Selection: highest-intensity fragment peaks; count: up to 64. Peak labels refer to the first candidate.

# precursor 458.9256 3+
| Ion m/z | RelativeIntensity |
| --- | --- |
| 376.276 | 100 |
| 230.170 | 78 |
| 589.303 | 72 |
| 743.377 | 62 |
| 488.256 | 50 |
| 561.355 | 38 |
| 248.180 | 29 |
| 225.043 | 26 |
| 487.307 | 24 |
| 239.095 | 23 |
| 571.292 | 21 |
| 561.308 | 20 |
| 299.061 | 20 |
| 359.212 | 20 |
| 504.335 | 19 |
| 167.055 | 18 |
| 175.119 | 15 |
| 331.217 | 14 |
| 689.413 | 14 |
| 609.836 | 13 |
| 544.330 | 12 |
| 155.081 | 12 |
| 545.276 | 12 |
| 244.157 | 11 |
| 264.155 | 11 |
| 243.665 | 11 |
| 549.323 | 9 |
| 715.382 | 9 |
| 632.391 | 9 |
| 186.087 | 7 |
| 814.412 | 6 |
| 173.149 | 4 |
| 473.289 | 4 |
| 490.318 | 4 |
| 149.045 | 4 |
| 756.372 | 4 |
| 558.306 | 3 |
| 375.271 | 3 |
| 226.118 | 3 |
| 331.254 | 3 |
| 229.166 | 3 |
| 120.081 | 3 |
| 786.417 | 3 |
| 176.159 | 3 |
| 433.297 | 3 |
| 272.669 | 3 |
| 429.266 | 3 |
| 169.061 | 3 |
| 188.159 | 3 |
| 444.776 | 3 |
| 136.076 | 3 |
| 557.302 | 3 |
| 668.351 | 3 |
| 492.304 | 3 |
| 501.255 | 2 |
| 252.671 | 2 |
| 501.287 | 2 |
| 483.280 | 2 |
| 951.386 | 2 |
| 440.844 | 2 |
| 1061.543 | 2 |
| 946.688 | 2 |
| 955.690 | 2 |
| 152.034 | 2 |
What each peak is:
376.276 → y1 +K(+229.16)
504.335 → y2 +Q
252.671 → y2^2
561.355 → y3 +G
632.391 → y4 +A
689.413 → y5 +G
359.212 → b1 +(+229.16)-E
488.256 → b2 +E
589.303 → b3 +T
743.377 → b5 +PG
814.412 → b6 +A
487.307 → y2-NH3
244.157 → y2-NH3^2
544.330 → y3-NH3
272.669 → y3-NH3^2
571.292 → b3-H2O
668.351 → b4-H2O
331.217 → a1
561.308 → a3
715.382 → a5
786.417 → a6
155.081 → int. PG
186.087 → int. GQ
226.118 → int. PGA
230.170 → whole tag
Peptide candidates:
  (+229.16)-EETPGAGQK(+229.16) (almost certain)
Monoisotopic mass: 1373.7556 Da
Matched intensity: 70%
Bond coverage: 8 of 8
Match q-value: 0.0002
Neutral mass: 1373.755 Da

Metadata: The analysed material came from Homo sapiens. Sample details: material: lung tissue; clinical group: never-smoker lung adenocarcinoma without EGFR or ALK alteration; extract: tryptic peptides, high-pH reversed-phase fraction, global proteome; fraction: 16. The peptides result from digestion with trypsin. The fragmentation method was HCD, and the measurements were made on Q Exactive.